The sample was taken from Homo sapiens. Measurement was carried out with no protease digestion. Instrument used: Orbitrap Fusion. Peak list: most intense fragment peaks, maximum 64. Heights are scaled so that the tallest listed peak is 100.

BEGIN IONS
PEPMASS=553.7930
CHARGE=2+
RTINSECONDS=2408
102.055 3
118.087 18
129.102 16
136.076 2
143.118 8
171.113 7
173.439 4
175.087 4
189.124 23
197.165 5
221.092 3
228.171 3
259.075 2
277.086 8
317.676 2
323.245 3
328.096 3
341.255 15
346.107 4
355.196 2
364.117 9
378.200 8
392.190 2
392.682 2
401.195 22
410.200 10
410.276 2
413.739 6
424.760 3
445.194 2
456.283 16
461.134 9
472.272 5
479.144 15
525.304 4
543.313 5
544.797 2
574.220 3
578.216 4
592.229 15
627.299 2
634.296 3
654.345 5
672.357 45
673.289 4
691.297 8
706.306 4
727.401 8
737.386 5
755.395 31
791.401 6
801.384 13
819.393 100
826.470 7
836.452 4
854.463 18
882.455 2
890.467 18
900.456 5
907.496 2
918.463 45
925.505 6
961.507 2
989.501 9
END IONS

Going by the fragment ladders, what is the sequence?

With a charge of 2+, the precursor at m/z 553.7930 amounts to 1105.571 Da as a neutral molecule.

Series: b; read from: N-terminus; start: a proton (1.007):
b2 228.171: +227.164 = perhaps K + V (order unknown)
b3 341.255: +113.084 = L/I
b4 456.283: +115.028 = D
b5 543.313: +87.030 = S
b6 672.357: +129.044 = E
b7 819.393: +147.036 = M(+15.99)
b8 918.463: +99.070 = V
b9 989.501: +71.038 = A
Gap from the last b ion to MH+ - H2O: 99.07 = V

That gives (227.164 Da)LDSEM[Oxidation]VAV; these steps do not settle the rest. Any L could be I.

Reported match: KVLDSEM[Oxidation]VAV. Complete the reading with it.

Gap 227.164 -> KV (227.163)
Total: 1105.569 Da calculated, 1105.571 Da from the precursor.

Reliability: 99%
Assigned peaks: 118.087 y1, 189.124 y2, 228.171 b2, 341.255 b3, 456.283 b4, 543.313 b5, 672.357 b6, 819.393 b7, 410.200 b7 2+, 918.463 b8, 989.501 b9, 171.113 y2-H2O, 323.245 b3-H2O, 525.304 b5-H2O, 654.345 b6-H2O, 755.395 b7-CH4SO, 801.384 b7-H2O, 401.195 b7-H2O 2+, 854.463 b8-CH4SO, 900.456 b8-H2O, 925.505 b9-CH4SO, 791.401 a7, 890.467 a8, 961.507 a9, 259.075 int. EM[Oxidation]-H2O, 277.086 int. EM[Oxidation], 346.107 int. SEM[Oxidation]-H2O, 364.117 int. SEM[Oxidation], 445.194 int. LDSE, 479.144 int. DSEM[Oxidation], 102.055 imm. E